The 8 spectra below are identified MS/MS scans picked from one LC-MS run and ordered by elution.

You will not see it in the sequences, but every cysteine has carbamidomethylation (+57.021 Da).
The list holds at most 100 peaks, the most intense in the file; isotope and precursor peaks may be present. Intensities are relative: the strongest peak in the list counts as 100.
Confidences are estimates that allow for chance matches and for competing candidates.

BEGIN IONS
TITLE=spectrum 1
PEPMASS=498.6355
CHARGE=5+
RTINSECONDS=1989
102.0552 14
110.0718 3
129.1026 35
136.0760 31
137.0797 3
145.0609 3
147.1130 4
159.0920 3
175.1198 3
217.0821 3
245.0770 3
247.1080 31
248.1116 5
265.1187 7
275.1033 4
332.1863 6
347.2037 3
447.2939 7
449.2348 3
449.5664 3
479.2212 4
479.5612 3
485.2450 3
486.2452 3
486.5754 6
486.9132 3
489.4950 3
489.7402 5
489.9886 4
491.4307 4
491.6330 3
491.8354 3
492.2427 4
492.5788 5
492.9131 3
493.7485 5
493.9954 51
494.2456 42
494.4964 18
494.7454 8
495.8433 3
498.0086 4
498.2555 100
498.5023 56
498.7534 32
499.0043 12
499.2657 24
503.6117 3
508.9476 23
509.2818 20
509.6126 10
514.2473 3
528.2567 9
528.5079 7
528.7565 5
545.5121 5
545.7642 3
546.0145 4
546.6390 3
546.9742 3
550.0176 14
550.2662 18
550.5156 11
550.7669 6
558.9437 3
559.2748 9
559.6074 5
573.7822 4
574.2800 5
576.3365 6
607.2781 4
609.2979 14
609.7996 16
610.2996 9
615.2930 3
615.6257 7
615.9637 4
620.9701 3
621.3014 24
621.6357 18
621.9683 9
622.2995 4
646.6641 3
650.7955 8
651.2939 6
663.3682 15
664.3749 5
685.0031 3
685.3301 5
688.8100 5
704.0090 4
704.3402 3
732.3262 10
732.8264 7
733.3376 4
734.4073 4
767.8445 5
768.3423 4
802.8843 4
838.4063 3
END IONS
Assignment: EYSGDASHKSKEASDYASETAKK (0.99)
Fragment annotation: 102.0552 [a1], 110.0718 [Imm-H], 129.1026 [y1-H2O], 136.0760 [Imm-Y], 137.0797 [Imm-Y M+1], 147.1130 [y1], 265.1187 [a2], 275.1033 [b2-H2O], 332.1863 [y6²⁺], 447.2939 [y4], 449.2348 [y8²⁺], 550.2662 [y10²⁺], 550.7669 [y10²⁺ M+1], 576.3365 [y5], 646.6641 [y18³⁺], 663.3682 [y6], 664.3749 [y6 M+1], 685.0031 [y19³⁺], 704.0090 [y20³⁺], 704.3402 [y20³⁺ M+1], 734.4073 [y7]

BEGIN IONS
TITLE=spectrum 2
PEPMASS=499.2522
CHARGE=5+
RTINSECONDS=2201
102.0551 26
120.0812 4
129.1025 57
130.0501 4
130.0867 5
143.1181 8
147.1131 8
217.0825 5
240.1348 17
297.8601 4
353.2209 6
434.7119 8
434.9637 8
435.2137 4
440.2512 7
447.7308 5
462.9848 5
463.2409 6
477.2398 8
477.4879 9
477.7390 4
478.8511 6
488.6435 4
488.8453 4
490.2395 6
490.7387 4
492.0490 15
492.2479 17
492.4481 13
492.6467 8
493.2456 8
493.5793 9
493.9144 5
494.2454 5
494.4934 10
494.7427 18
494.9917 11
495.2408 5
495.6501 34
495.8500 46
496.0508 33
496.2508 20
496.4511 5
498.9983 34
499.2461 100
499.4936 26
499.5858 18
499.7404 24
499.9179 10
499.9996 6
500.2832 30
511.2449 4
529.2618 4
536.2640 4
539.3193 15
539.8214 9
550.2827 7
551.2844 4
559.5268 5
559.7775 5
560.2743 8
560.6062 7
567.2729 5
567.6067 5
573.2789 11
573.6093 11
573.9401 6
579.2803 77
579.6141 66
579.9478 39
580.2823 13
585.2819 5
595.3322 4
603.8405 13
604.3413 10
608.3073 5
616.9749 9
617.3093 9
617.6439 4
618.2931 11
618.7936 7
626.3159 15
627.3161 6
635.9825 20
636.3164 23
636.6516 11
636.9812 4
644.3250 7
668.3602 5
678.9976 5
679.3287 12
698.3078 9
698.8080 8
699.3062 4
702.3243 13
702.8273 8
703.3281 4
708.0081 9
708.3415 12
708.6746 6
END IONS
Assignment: EKLSEGLGFKHDQESKESTTNK (0.99)
Fragment annotation: 102.0551 [a1], 120.0812 [Imm-F], 129.1025 [y1-H2O], 130.0867 [y1-NH3], 147.1131 [y1], 217.0825 [int(SE)], 240.1348 [b2-H2O], 353.2209 [b3-H2O], 440.2512 [b4-H2O], 447.7308 [y8²⁺], 495.6501 [precursor-H2O⁵⁺], 495.8500 [precursor-NH3⁵⁺], 496.0508 [precursor-NH3⁵⁺ M+1], 496.2508 [precursor-NH3⁵⁺ M+2], 496.4511 [precursor-NH3⁵⁺ M+3], 511.2449 [y13³⁺], 550.2827 [y5], 551.2844 [y5 M+1], 560.2743 [y14³⁺], 560.6062 [y14³⁺ M+1], 567.2729 [y10-H2O²⁺], 579.2803 [y15³⁺], 579.6141 [y15³⁺ M+1], 579.9478 [y15³⁺ M+2], 580.2823 [y15³⁺ M+3], 616.9749 [y16³⁺], 617.3093 [y16³⁺ M+1], 617.6439 [y16³⁺ M+2], 626.3159 [b6-H2O], 627.3161 [b6-H2O M+1], 635.9825 [y17³⁺], 636.3164 [y17³⁺ M+1], 636.6516 [y17³⁺ M+2], 636.9812 [y17³⁺ M+3], 644.3250 [b6], 678.9976 [y18³⁺], 679.3287 [y6], 702.3243 [y12²⁺], 702.8273 [y12²⁺ M+1], 703.3281 [y12²⁺ M+2], 708.0081 [y19³⁺], 708.3415 [y19³⁺ M+1], 708.6746 [y19³⁺ M+2]

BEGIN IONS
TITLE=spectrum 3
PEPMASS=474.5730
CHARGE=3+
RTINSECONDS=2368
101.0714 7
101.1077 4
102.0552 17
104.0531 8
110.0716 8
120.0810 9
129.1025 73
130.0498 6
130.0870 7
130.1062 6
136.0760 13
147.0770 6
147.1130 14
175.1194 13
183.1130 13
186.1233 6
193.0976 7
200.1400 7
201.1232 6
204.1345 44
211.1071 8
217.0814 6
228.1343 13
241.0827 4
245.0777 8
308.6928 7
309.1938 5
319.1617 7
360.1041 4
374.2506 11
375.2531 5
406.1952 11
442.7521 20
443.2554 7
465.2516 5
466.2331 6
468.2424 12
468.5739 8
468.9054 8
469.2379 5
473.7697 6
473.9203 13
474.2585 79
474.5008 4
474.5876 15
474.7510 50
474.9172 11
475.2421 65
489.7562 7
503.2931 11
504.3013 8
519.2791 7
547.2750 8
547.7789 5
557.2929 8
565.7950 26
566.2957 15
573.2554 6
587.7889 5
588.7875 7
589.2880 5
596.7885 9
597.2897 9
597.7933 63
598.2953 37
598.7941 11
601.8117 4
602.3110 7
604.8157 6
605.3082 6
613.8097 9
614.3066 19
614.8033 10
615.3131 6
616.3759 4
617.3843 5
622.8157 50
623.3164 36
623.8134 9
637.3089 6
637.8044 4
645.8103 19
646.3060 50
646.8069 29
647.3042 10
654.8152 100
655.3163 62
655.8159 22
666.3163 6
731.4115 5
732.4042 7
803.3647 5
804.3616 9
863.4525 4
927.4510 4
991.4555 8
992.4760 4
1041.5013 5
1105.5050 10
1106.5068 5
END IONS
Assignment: INTDRGVM[Oxidation]LSDGK (0.99)
Fragment annotation: 101.1077 [Imm-K], 104.0531 [Imm-M], 129.1025 [y1-H2O], 130.0870 [y1-NH3], 130.1062 [y1-H2O M+1], 147.1130 [y1], 186.1233 [y2-H2O], 200.1400 [a2], 204.1345 [y2], 211.1071 [b2-NH3], 228.1343 [b2], 319.1617 [y3], 406.1952 [y4], 489.7562 [y9²⁺], 519.2791 [y5], 547.2750 [y10²⁺], 547.7789 [y10²⁺ M+1], 565.7950 [y11-CH4SO²⁺], 566.2957 [y11-CH4SO²⁺ M+1], 588.7875 [y11-H2O²⁺], 589.2880 [y11-H2O²⁺ M+1], 597.7933 [y11²⁺], 598.2953 [y11²⁺ M+1], 598.7941 [y11²⁺ M+2], 602.3110 [y6-CH4SO], 622.8157 [y12-CH4SO²⁺], 623.3164 [y12-CH4SO²⁺ M+1], 623.8134 [y12-CH4SO²⁺ M+2], 645.8103 [y12-H2O²⁺], 646.3060 [y12-NH3²⁺], 646.8069 [y12-NH3²⁺ M+1], 647.3042 [y12-NH3²⁺ M+2], 654.8152 [y12²⁺], 655.3163 [y12²⁺ M+1], 655.8159 [y12²⁺ M+2], 666.3163 [y6]
Looks chimeric with: KVEAEMDLEAKR/3 at m/z 473.58, with 175.1194 [y1], 374.2506 [y3], 503.2931 [y4], 557.2929 [b5], 616.3759 [y5], 803.3647 [b7]

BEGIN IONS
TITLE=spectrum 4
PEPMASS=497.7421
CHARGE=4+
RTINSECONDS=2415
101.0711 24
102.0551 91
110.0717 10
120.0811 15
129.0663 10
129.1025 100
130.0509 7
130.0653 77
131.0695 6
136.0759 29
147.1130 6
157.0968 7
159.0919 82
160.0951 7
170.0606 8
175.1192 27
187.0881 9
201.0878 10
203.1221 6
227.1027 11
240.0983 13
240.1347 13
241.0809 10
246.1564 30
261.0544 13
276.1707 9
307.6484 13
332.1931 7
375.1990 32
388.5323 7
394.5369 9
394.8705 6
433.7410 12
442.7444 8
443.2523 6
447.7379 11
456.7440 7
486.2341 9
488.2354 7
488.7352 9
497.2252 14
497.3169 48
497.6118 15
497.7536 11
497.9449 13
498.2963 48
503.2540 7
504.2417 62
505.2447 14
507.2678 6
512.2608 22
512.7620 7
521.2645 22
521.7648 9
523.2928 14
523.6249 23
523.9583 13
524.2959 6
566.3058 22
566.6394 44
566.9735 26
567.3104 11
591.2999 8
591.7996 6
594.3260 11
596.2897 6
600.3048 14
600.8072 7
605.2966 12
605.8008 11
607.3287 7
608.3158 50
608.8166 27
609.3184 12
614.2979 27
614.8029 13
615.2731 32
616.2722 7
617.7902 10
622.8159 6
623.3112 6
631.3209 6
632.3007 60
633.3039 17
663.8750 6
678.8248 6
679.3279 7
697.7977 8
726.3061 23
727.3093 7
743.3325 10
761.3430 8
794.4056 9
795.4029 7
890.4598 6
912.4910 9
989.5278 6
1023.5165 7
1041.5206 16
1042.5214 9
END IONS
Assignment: EKGKSPEGVEWEQEEAR (0.99)
Fragment annotation: 101.0711 [Imm-Q], 102.0551 [a1], 129.1025 [int(GV-CO)], 157.0968 [int(GV)], 159.0919 [Imm-W], 160.0951 [Imm-W M+1], 175.1192 [y1], 201.0878 [int(EA)], 227.1027 [int(PE)], 240.1347 [b2-H2O], 246.1564 [y2], 307.6484 [y5-H2O²⁺], 375.1990 [y3], 447.7379 [b9-H2O²⁺], 456.7440 [b9²⁺], 486.2341 [y4-H2O], 504.2417 [y4], 505.2447 [y4 M+1], 512.2608 [b10-H2O²⁺], 512.7620 [b10-H2O²⁺ M+1], 521.2645 [b10²⁺], 521.7648 [b10²⁺ M+1], 605.2966 [b11-H2O²⁺], 605.8008 [b11-H2O²⁺ M+1], 615.2731 [y5-NH3], 616.2722 [y5-NH3 M+1], 632.3007 [y5], 633.3039 [y5 M+1], 678.8248 [b12²⁺], 679.3279 [b12²⁺ M+1], 743.3325 [y6-H2O], 761.3430 [y6], 1023.5165 [b10-H2O], 1041.5206 [b10], 1042.5214 [b10 M+1]

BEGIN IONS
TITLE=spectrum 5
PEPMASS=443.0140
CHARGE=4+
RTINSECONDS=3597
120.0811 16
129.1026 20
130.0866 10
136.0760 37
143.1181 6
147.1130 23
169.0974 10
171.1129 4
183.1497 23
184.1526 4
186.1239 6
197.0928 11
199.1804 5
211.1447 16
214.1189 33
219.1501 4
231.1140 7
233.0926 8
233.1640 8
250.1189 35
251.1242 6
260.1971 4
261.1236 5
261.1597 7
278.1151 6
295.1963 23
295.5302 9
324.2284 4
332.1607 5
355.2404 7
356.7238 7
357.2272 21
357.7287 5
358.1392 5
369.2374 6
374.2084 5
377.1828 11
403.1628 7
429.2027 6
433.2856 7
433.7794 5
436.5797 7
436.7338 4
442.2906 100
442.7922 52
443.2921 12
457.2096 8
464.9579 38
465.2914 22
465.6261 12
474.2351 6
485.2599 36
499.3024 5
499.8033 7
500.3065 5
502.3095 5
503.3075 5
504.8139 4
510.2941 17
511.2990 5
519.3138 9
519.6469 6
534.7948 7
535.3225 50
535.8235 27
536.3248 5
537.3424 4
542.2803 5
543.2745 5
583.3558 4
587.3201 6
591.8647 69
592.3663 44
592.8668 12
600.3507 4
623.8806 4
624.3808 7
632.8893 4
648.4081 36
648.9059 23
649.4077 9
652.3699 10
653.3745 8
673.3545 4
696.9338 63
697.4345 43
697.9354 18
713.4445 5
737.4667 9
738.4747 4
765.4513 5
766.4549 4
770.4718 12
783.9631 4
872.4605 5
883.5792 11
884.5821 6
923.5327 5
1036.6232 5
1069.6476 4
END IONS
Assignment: VNYPIIADPKREIIK (0.99)
Fragment annotation: 129.1026 [y1-H2O], 130.0866 [y1-NH3], 136.0760 [Imm-Y], 147.1130 [y1], 183.1497 [int(PI-CO)], 184.1526 [int(PI-CO) M+1], 186.1239 [a2], 197.0928 [b2-NH3], 211.1447 [int(PI)], 214.1189 [b2], 250.1189 [int(NY-CO)], 251.1242 [int(NY-CO) M+1], 260.1971 [y2], 261.1236 [int(YP)], 278.1151 [int(NY)], 295.1963 [y7³⁺], 295.5302 [y7³⁺ M+1], 324.2284 [int(PII)], 374.2084 [int(YPI)], 377.1828 [b3], 433.2856 [y7-H2O²⁺], 433.7794 [y7-NH3²⁺], 457.2096 [b4-NH3], 464.9579 [y12³⁺], 465.2914 [y12³⁺ M+1], 465.6261 [y12³⁺ M+2], 474.2351 [b4], 499.8033 [y8²⁺], 500.3065 [y8²⁺ M+1], 510.2941 [int(PIIAD)], 511.2990 [int(PKRE)], 519.3138 [y13³⁺], 519.6469 [y13³⁺ M+1], 535.3225 [y9²⁺], 535.8235 [y9²⁺ M+1], 536.3248 [y9²⁺ M+2], 583.3558 [y10-NH3²⁺], 587.3201 [b5], 591.8647 [y10²⁺], 592.3663 [y10²⁺ M+1], 592.8668 [y10²⁺ M+2], 624.3808 [int(PKREI)], 648.4081 [y11²⁺], 648.9059 [y11²⁺ M+1], 649.4077 [y11²⁺ M+2], 696.9338 [y12²⁺], 697.4345 [y12²⁺ M+1], 697.9354 [y12²⁺ M+2], 737.4667 [int(PKREII)], 738.4747 [int(PKREII) M+1], 883.5792 [y7], 884.5821 [y7 M+1], 1069.6476 [y9]

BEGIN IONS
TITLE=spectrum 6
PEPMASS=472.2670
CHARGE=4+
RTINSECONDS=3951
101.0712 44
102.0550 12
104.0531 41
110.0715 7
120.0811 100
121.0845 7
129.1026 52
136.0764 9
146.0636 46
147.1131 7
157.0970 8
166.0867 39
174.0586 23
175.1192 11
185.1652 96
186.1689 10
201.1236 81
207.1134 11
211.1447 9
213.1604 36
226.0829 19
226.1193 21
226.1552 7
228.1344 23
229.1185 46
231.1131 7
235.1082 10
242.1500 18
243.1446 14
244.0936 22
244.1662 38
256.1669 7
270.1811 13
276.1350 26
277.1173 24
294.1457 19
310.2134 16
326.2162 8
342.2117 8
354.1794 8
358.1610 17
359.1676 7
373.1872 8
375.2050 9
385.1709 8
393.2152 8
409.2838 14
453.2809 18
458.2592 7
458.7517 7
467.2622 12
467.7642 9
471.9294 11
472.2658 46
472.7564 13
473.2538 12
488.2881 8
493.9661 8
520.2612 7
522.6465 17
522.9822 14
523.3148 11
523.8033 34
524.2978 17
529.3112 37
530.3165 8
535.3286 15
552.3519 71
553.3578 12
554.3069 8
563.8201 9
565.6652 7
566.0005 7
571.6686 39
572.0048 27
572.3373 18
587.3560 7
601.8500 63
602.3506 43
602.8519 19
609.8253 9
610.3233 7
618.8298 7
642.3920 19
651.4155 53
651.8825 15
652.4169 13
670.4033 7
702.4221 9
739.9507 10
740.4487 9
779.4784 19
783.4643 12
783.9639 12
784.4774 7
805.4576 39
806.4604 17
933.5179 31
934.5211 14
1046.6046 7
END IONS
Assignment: [Acetyl]-MFSAGHKIKGTVVLMPK (0.99)
Fragment annotation: 104.0531 [Imm-M], 110.0715 [Imm-H], 120.0811 [Imm-F], 121.0845 [Imm-F M+1], 129.1026 [y1-H2O], 146.0636 [a1], 147.1131 [y1], 174.0586 [b1], 226.1552 [y2-H2O], 244.1662 [y2], 375.2050 [y3], 472.2658 [precursor⁴⁺], 488.2881 [y4], 522.6465 [y15³⁺], 522.9822 [y15³⁺ M+1], 523.3148 [y15³⁺ M+2], 571.6686 [y16³⁺], 572.0048 [y16³⁺ M+1], 572.3373 [y16³⁺ M+2], 587.3560 [y5], 739.9507 [y14²⁺], 740.4487 [y14²⁺ M+1], 783.4643 [y15²⁺], 783.9639 [y15²⁺ M+1]

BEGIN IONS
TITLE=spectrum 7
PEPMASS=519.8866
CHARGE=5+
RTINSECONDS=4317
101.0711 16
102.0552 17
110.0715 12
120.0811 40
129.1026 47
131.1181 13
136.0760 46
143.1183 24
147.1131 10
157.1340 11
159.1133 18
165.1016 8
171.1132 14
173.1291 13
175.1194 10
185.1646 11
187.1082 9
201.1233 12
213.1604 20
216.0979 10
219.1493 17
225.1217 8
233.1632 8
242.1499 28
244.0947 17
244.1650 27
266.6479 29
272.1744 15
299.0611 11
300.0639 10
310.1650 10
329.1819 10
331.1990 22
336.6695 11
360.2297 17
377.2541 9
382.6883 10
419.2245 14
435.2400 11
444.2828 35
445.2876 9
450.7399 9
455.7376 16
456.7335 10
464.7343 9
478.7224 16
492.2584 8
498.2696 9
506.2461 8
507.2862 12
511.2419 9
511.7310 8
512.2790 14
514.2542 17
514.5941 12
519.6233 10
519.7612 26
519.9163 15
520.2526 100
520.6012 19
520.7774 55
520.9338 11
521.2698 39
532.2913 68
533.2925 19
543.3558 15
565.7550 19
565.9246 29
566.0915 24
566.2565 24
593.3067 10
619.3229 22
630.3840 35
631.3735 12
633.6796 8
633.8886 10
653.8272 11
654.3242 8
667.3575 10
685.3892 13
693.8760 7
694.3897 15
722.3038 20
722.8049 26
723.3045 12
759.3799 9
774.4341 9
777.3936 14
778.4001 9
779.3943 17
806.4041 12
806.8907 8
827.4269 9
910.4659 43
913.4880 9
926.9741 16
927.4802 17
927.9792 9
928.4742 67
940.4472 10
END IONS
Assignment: LQSPDDERKQIVTVEGGLSVISPK (0.90)
Fragment annotation: 101.0711 [Imm-Q], 102.0552 [Imm-E], 129.1026 [y1-H2O], 147.1131 [y1], 225.1217 [b2-NH3], 242.1499 [b2], 244.1650 [y2], 272.1744 [y5²⁺], 329.1819 [b3], 331.1990 [y3], 444.2828 [y4], 445.2876 [y4 M+1], 543.3558 [y5], 630.3840 [y6], 926.9741 [b17²⁺], 927.4802 [b17²⁺ M+1], 927.9792 [b17²⁺ M+2]

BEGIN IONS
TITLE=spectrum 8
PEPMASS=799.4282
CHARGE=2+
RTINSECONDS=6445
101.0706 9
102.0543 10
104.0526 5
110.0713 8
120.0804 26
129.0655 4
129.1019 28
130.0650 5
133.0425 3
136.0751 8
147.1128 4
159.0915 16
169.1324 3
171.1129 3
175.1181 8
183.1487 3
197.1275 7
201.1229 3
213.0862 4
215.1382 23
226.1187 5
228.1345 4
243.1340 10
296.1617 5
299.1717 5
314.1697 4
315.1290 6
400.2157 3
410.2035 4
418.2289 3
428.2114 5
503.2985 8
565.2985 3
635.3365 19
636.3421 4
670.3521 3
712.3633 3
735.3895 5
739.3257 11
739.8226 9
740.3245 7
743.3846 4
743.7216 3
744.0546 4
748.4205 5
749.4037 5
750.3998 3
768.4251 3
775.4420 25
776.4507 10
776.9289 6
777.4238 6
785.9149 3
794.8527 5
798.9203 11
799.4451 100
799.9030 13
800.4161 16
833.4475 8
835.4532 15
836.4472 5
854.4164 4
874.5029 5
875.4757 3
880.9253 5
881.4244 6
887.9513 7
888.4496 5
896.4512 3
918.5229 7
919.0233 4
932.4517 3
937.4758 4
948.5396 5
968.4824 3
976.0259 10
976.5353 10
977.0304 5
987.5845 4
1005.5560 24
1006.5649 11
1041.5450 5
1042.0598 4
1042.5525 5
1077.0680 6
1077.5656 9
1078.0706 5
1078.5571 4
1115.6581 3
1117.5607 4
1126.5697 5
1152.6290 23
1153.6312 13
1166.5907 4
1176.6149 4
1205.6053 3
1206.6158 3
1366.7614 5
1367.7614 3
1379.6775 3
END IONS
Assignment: ASSSLFGLSLPDYLK (0.99)
Fragment annotation: 120.0804 [Imm-F], 129.1019 [y1-H2O], 136.0751 [Imm-Y], 147.1128 [y1], 315.1290 [b4-H2O], 418.2289 [y7²⁺], 428.2114 [b5-H2O], 635.3365 [y5], 636.3421 [y5 M+1], 748.4205 [y6], 835.4532 [y7], 948.5396 [y8], 1005.5560 [y9], 1006.5649 [y9 M+1], 1152.6290 [y10], 1153.6312 [y10 M+1]

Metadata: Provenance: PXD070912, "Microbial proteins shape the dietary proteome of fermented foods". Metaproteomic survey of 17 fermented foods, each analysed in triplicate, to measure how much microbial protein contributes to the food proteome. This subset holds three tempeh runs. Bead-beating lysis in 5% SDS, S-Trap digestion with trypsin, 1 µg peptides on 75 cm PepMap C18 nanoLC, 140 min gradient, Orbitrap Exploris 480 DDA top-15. Sample conditions: material: tempeh; extract: SDS lysate, S-Trap tryptic peptides. Digestion of the proteins employed trypsin. Data were collected with HCD fragmentation on Orbitrap Exploris 480.